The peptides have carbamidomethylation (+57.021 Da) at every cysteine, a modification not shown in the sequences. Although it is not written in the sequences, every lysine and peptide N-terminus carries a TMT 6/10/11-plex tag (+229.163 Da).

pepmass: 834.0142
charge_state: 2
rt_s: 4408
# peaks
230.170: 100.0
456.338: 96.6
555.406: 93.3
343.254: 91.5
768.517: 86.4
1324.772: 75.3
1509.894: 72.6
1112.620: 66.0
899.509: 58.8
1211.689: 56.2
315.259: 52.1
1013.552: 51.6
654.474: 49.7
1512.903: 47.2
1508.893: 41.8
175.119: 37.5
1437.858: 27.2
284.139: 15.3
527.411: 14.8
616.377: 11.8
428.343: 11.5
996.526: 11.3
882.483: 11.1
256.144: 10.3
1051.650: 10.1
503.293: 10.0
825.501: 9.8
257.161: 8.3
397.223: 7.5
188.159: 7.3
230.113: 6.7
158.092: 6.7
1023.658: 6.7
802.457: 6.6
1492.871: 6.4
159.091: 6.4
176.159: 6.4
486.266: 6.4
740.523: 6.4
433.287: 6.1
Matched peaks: 230.170 (cleaved tag) | 456.338 (b2) | 555.406 (b3) | 343.254 (b1) | 768.517 (b5) | 1324.772 (y11) | 1112.620 (y9) | 899.509 (y7) | 1211.689 (y10) | 315.259 (a1) | 1013.552 (y8) | 654.474 (b4) | 175.119 (y1) | 284.139 (int. PW) | 527.411 (a3) | 616.377 (y5) | 428.343 (a2) | 996.526 (y8-NH3) | 882.483 (y7-NH3) | 256.144 (int. PW-CO) | 1051.650 (b7) | 503.293 (y4) | 825.501 (prec-NH3^2) | 257.161 (y2-NH3) | 397.223 (int. PWL) | 230.113 (int. TQ) | 158.092 (y1-NH3) | 1023.658 (a7) | 802.457 (y6) | 159.091 (imm W) | 486.266 (y4-NH3) | 740.523 (a5)
Best match: LLVVNPWLTQVR [99%]
PTMs: only the fixed ones; Monoisotopic mass: 1666.0133 Da; Precursor error: +0.3 ppm; Share of listed intensity explained: 84%; Cleavages seen: 9 of 11; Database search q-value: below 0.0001; Protein match: Low-density lipoprotein receptor-related protein 2 (Lrp2, A2ARV4); Residues: 4310-4321; Observed mass: 1666.014 Da; Order taken from the database: T9-V11

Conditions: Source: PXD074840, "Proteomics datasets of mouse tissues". The sample was prepared from Mus musculus. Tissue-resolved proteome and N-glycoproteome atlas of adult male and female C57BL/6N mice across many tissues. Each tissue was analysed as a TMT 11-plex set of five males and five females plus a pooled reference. Sample details: strain: C57BL/6N; sex: male and female mixed in TMT set. Enzymatic digestion was performed using trypsin. Acquisition: HCD on Orbitrap Exploris 240.